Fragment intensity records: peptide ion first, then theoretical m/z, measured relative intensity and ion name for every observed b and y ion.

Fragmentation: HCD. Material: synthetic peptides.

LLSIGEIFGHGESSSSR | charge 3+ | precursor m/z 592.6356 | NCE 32
175.1190|3 (y1)
227.1754|37 (b2)
262.1510|1 (y2)
314.2074|13 (b3)
349.1830|2 (y3)
423.6887|13 (y8^2)
436.2150|2 (y4)
452.1994|11 (y9^2)
523.2471|10 (y5)
525.7336|24 (y10^2)
582.2756|23 (y11^2)
646.7969|9 (y12^2)
652.2897|5 (y6)
675.3077|89 (y13^2)
709.3111|31 (y7)
731.8497|22 (y14^2)
775.3657|100 (y15^2)
831.9077|11 (y16^2)
846.3701|14 (y8)
903.3915|33 (y9)
1050.4600|29 (y10)
1163.5439|6 (y11)
1292.5865|1 (y12)
1349.6080|6 (y13)

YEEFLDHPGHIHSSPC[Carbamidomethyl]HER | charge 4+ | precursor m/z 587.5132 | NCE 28
175.1190|14 (y1)
201.0885|6 (y4^3)
293.1132|54 (b2)
349.6556|10 (y5^2)
422.1558|7 (b3)
436.6876|4 (y7^2)
471.8862|10 (y12^3)
505.2171|6 (y8^2)
517.5725|6 (y13^3)
555.9148|5 (y14^3)
561.7591|4 (y9^2)
593.6095|15 (y15^3)
642.6323|38 (y16^3)
658.7993|5 (y11^2)
685.6465|100 (y17^3)
698.3039|23 (y5)
707.3257|54 (y12^2)
728.6607|41 (y18^3)
775.8551|13 (y13^2)
785.3359|10 (y6)
833.3686|14 (y14^2)
872.3679|17 (y7)
889.9106|15 (y15^2)

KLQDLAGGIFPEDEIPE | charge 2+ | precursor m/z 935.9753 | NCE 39
148.0604|3 (y1)
242.1863|1 (b2)
245.1132|100 (y2)
358.1973|1 (y3)
370.2449|3 (b3)
485.2718|4 (b4)
598.3559|3 (b5)
669.3930|5 (b6)
726.4145|2 (b7)
731.3094|1 (y6)
783.4359|7 (b8)
896.5200|11 (b9)
1043.5884|10 (b10)

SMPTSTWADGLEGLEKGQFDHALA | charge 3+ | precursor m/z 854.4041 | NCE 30
219.0798|100 (b2)
411.2350|38 (y4)
558.2776|37 (y10^2)
643.3304|25 (y12^2)
792.9045|50 (y15^2)
850.4179|81 (y16^2)
858.4105|35 (y8)
885.9365|95 (y17^2)
978.9761|51 (y18^2)
986.5054|34 (y9)
1029.5000|56 (y19^2)
1073.0160|33 (y20^2)
1115.5480|58 (y10)
1123.5398|43 (y21^2)
1172.0662|56 (y22^2)
1285.6536|46 (y12)
1414.6962|33 (y13)

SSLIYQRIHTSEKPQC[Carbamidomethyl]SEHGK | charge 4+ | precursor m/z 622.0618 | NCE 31
147.1128|5 (y1)
175.0713|12 (b2)
204.1343|9 (y2)
288.1554|18 (b3)
341.1932|5 (y3)
401.2395|5 (b4)
424.7349|2 (b7^2)
471.7085|8 (y8^2)
508.9002|3 (y13^3)
549.8063|2 (b9^2)
557.2678|2 (y5)
598.6285|6 (y15^3)
641.3148|21 (y16^3)
643.7933|6 (y11^2)
694.3171|12 (y12^2)
695.6692|100 (y17^3)
717.2985|2 (y6)
733.3639|62 (y18^3)
761.3709|3 (b19^3)
762.8466|5 (y13^2)
771.0586|25 (y19^3)
800.0693|4 (y20^3)
819.3887|3 (y14^2)
845.3571|2 (y7)
942.4098|14 (y8)

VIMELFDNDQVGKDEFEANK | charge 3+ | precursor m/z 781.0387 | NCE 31
147.1128|11 (y1)
213.1598|100 (b2)
261.1557|33 (y2)
332.1928|31 (y3)
344.2002|13 (b3)
461.2354|13 (y4)
473.2428|20 (b4)
490.7378|1 (y8^2)
519.2485|4 (y9^2)
568.7828|1 (y10^2)
586.3269|3 (b5)
608.3038|14 (y5)
632.8120|4 (y11^2)
690.3255|4 (y12^2)
737.3464|13 (y6)
747.3470|24 (y13^2)
804.8605|28 (y14^2)
852.3734|20 (y7)
878.3947|69 (y15^2)
934.9367|55 (y16^2)
980.4683|6 (y8)
999.4580|34 (y17^2)
1037.4899|43 (y9)
1064.9783|71 (y18^2)
1121.5203|6 (y19^2)
1136.5582|14 (y10)
1264.6168|5 (y11)
1379.6438|4 (y12)
1493.6866|4 (y13)
1608.7136|4 (y14)

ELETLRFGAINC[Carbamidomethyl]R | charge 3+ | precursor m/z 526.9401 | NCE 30
175.1190|21 (y1)
225.0999|3 (y3^2)
243.1339|9 (b2)
335.1496|4 (y2)
449.1925|28 (y3)
497.2560|37 (y8^2)
509.2718|13 (b9^2)
553.7980|32 (y9^2)
562.2766|15 (y4)
604.3218|87 (y10^2)
633.3137|13 (y5)
668.8431|100 (y11^2)
690.3351|9 (y6)
725.3852|9 (y12^2)
837.4036|12 (y7)

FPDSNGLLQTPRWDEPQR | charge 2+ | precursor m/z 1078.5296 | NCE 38
175.1190|52 (y1)
303.1775|3 (y2)
360.1554|3 (b3)
400.2303|91 (y3)
529.2729|100 (y4)
644.2998|4 (y5)
731.3359|3 (b7)
798.4181|9 (y13^2)
830.3792|5 (y6)
855.4395|4 (y14^2)
898.9556|71 (y15^2)
956.4690|8 (y16^2)
1004.9954|4 (y17^2)
1627.7864|10 (b14)

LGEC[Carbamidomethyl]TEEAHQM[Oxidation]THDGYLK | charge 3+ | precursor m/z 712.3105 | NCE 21
147.1128|10 (y1)
171.1128|31 (b2)
300.1554|34 (b3)
460.1860|14 (b4)
480.2816|7 (y4)
554.7582|10 (y9^2)
561.2337|8 (b5)
623.2877|8 (y10^2)
658.8062|41 (y11^2)
723.3275|16 (y12^2)
787.8488|28 (y13^2)
819.3189|9 (b7)
828.3249|10 (b14^2)
838.3727|64 (y14^2)
918.3880|100 (y15^2)
938.3672|6 (b16^2)
982.9093|24 (y16^2)
994.9093|13 (b17^2)
1011.4200|89 (y17^2)

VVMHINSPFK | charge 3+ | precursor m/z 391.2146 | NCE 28
147.1128|40 (y1)
199.1441|8 (b2)
294.1812|13 (y2)
391.2340|39 (y3)
421.7296|100 (y7^2)
467.2435|3 (b4)
478.2660|14 (y4)
487.2498|50 (y8^2)
536.7841|31 (y9^2)
592.3090|30 (y5)
705.3930|63 (y6)
781.4025|4 (b7)
842.4519|40 (y7)
973.4924|5 (y8)

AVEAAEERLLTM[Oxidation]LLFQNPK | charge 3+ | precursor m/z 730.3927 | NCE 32
147.1128|33 (y1)
171.1128|99 (b2)
244.1656|60 (y2)
300.1554|31 (b3)
358.2085|32 (y3)
371.1925|20 (b4)
486.2671|36 (y4)
633.3355|83 (y5)
745.4316|20 (y12^2)
746.4196|56 (y6)
809.9529|32 (y13^2)
859.5036|79 (y7)
874.4742|70 (y14^2)
909.9927|66 (y15^2)
945.5113|100 (y16^2)
969.5000|31 (b9)
1010.0326|91 (y17^2)
1082.5841|19 (b10)
1556.8352|16 (b14)

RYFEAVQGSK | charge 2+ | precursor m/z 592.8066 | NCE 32
147.1128|49 (y1)
234.1448|45 (y2)
291.1663|81 (y3)
320.1717|4 (b2)
334.1635|5 (b5^2)
383.6978|9 (b6^2)
419.2249|29 (y4)
447.7271|5 (b7^2)
467.2401|7 (b3)
476.2378|12 (b8^2)
518.2933|9 (y5)
519.7538|1 (b9^2)
589.3304|17 (y6)
596.2827|37 (b4)
667.3198|80 (b5)
718.3730|4 (y7)
766.3882|100 (b6)
865.4414|6 (y8)
894.4468|55 (b7)
951.4683|38 (b8)
1028.5048|8 (y9)
1038.5004|31 (b9)

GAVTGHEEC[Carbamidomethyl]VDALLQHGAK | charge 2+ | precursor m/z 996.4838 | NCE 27
147.1128|4 (y1)
228.1343|16 (b3)
275.1714|43 (y3)
329.1819|10 (b4)
412.2303|87 (y4)
523.2623|68 (b6)
540.2889|46 (y5)
652.3049|62 (b7)
653.3729|32 (y6)
670.3010|10 (b13^2)
766.4570|23 (y7)
781.3475|42 (b8)
803.8857|59 (y14^2)
832.3965|66 (y15^2)
837.4941|70 (y8)
859.4017|32 (b16^2)
882.9203|100 (y16^2)
887.9125|30 (b17^2)
923.4310|51 (b18^2)
932.4545|74 (y17^2)
941.3782|17 (b9)
952.5211|38 (y9)
1040.4465|20 (b10)
1051.5895|17 (y10)
1155.4735|56 (b11)
1211.6201|33 (y11)
1226.5106|26 (b12)
1339.5947|33 (b13)
1340.6627|61 (y12)
1452.6787|42 (b14)
1469.7053|52 (y13)
1580.7373|35 (b15)
1663.7856|11 (y15)
1717.7963|11 (b16)
1764.8334|9 (y16)